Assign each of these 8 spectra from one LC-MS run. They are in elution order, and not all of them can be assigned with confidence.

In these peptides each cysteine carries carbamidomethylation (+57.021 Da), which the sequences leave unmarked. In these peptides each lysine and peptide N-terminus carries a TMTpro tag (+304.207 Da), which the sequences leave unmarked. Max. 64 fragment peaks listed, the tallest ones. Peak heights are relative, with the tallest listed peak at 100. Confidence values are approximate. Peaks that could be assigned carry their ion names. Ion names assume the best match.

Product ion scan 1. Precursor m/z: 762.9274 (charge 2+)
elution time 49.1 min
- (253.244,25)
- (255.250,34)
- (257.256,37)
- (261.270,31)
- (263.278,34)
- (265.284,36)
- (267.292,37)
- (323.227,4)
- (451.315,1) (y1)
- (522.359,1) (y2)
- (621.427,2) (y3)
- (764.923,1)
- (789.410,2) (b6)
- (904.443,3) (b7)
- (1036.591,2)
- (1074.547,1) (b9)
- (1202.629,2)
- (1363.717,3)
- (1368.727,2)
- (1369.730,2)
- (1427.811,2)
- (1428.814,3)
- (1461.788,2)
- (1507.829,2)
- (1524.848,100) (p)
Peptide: PSGGADDVAK
Confidence: favoured
Other contenders: none in contention

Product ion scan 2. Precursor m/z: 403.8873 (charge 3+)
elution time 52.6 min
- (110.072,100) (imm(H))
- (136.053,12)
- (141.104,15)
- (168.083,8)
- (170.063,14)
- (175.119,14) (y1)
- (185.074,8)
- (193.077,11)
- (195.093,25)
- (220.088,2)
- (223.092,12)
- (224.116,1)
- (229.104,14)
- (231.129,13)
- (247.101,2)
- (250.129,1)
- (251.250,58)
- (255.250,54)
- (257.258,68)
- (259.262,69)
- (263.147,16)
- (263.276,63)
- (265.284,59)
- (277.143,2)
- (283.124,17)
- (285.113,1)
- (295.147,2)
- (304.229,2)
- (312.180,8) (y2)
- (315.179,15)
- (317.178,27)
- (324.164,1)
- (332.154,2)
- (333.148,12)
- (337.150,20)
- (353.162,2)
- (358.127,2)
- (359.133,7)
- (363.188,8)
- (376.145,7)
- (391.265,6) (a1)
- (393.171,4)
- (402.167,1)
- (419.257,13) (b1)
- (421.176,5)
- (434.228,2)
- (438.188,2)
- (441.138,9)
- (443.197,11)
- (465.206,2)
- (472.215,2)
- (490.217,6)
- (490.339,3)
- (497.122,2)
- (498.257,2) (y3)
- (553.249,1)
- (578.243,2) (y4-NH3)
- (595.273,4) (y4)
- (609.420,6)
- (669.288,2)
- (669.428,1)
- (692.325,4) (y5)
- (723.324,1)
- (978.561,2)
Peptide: NVPN(-nh3)WHR
Confidence: favoured
Other contenders: none in contention

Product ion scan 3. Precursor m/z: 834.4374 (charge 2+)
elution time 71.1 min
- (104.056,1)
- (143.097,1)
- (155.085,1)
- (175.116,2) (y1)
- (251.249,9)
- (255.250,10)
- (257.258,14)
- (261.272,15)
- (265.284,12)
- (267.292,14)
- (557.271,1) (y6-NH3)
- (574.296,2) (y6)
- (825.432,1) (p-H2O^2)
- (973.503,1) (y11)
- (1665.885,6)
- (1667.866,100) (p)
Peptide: TSAMAASGIPGGSTR
Confidence: uncertain
Other contenders: none in contention

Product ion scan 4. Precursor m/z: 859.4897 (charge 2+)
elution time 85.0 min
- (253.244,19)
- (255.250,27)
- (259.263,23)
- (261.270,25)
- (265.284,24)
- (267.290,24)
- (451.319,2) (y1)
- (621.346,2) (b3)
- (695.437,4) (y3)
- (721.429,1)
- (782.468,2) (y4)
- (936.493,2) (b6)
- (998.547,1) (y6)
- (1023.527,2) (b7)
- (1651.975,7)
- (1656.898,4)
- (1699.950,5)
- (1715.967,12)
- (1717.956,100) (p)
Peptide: NTTVSESPFK
Confidence: probable
Other contenders: none in contention
PTMs: only the fixed ones | Elemental formula: C64[13C]14H126N14[15N]4O24 | Calculated mass: 1716.9543 Da | Intensity explained: 40% | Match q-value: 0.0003 | Order taken from the database: N1-T3, S5-E6, P8-F9

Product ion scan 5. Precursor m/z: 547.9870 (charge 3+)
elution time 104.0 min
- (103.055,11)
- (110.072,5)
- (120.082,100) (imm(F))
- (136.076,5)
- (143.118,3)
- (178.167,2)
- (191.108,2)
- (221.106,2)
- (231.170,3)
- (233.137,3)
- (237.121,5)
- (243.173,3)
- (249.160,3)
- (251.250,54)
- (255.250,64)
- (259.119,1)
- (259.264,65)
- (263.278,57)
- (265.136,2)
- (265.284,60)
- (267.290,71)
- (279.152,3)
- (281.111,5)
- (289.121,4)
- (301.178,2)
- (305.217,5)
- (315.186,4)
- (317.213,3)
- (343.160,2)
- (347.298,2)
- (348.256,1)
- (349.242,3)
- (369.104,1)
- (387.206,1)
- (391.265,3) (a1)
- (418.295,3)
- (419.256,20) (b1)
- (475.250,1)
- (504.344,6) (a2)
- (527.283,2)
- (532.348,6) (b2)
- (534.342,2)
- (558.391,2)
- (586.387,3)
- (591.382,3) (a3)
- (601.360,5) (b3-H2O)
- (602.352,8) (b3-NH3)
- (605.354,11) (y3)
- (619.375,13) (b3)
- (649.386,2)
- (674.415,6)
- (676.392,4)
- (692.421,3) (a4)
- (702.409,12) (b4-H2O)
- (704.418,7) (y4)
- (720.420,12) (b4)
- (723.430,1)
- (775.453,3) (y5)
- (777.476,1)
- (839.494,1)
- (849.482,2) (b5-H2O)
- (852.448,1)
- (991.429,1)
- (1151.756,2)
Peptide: NLSTFAVD(-h2o)GK
Confidence: probable
Other contenders: none in contention
PTMs: dehydration on D8 | Elemental formula: C62[13C]14H122N14[15N]4O21 | Calculated mass: 1640.9383 Da | Intensity explained: 30% | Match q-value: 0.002 | Order taken from the database: D8-K10

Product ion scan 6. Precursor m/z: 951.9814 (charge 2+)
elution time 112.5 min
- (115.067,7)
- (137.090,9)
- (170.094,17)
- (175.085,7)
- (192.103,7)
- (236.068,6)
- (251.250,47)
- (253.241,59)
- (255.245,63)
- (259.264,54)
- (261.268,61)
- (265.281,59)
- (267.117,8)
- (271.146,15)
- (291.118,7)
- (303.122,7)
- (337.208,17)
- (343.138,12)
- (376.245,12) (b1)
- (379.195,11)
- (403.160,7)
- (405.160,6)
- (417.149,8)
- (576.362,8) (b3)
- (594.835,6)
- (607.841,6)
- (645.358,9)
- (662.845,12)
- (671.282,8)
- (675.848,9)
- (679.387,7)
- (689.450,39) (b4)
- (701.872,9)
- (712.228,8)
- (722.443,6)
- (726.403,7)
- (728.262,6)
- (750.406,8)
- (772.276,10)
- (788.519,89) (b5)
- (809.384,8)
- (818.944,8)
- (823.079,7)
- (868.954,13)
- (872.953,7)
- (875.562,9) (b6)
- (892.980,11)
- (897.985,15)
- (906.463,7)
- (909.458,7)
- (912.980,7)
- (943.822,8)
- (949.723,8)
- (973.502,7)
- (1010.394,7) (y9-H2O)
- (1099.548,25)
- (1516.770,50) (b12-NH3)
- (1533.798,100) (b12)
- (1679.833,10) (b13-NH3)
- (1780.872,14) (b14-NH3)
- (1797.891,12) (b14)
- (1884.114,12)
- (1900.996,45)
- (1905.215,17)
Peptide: ASLLVSNQNGNMYTS
Confidence: secure
Other contenders: none in contention
PTMs: only the fixed ones | Elemental formula: C74[13C]7H132N20[15N]2O28S | Calculated mass: 1901.9478 Da | Intensity explained: 30% | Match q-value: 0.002 | Order taken from the database: S2-L3, N7-M12, Y13-T14

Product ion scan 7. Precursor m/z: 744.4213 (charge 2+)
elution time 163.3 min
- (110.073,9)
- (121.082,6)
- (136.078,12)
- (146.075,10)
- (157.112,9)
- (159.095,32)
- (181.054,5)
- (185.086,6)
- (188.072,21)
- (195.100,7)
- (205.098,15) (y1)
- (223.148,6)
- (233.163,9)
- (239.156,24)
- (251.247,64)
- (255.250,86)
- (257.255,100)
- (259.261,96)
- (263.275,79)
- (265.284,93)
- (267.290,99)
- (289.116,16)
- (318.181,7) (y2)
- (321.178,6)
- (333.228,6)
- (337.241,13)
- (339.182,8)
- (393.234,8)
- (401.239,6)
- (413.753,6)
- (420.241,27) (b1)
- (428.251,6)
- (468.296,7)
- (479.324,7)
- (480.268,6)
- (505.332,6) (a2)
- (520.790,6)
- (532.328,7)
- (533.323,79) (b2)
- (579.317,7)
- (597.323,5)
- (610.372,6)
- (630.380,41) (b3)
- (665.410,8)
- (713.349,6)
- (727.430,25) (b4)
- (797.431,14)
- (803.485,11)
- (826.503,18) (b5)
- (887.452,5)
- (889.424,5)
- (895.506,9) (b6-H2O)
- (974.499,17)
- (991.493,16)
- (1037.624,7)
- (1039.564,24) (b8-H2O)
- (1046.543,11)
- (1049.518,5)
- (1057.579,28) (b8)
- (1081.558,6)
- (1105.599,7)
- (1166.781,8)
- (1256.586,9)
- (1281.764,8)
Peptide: DLPPVSGSIIW
Confidence: secure
Other contenders: none in contention
PTMs: only the fixed ones | Elemental formula: C64[13C]7H111N13[15N]2O19 | Calculated mass: 1486.8356 Da | Intensity explained: 21% | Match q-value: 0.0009 | Order taken from the database: S6-S8

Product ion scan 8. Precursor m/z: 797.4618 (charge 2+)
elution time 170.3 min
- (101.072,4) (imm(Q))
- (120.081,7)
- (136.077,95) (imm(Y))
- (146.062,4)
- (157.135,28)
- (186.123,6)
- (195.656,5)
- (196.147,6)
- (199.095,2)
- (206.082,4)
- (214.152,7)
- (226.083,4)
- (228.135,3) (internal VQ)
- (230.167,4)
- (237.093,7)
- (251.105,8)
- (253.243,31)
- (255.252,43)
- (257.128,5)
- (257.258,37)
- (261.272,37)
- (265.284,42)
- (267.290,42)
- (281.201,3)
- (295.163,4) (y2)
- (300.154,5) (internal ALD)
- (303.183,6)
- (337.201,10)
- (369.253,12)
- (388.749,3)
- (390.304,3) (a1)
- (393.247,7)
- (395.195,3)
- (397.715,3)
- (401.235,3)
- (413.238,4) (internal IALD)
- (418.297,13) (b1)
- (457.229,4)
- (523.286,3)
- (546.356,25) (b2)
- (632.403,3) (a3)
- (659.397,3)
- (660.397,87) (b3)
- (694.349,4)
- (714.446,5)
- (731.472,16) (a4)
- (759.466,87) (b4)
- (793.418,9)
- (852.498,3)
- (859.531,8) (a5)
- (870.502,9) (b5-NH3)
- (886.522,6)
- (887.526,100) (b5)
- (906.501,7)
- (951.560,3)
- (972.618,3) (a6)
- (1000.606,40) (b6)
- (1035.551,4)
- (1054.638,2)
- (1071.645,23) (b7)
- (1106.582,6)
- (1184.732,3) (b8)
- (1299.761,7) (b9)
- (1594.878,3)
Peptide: LQNVQIALDYL
Confidence: secure
Other contenders: none in contention
PTMs: only the fixed ones | Elemental formula: C67[13C]7H121N15[15N]2O21 | Calculated mass: 1592.9098 Da | Intensity explained: 55% | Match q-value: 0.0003 | Order taken from the database: Y10-L11

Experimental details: Sample species: Cricetulus griseus. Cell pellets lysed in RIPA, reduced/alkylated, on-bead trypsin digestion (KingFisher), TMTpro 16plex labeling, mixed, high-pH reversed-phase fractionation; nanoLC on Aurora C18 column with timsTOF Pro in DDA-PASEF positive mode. Sample conditions: run type: fraction series; strain: CHO-K1 GS; material: cells; extract: tryptic peptides, high pH reversed-phase fraction; fraction: fraction 3. Proteins were proteolysed with trypsin. Data acquired on timsTOF Pro.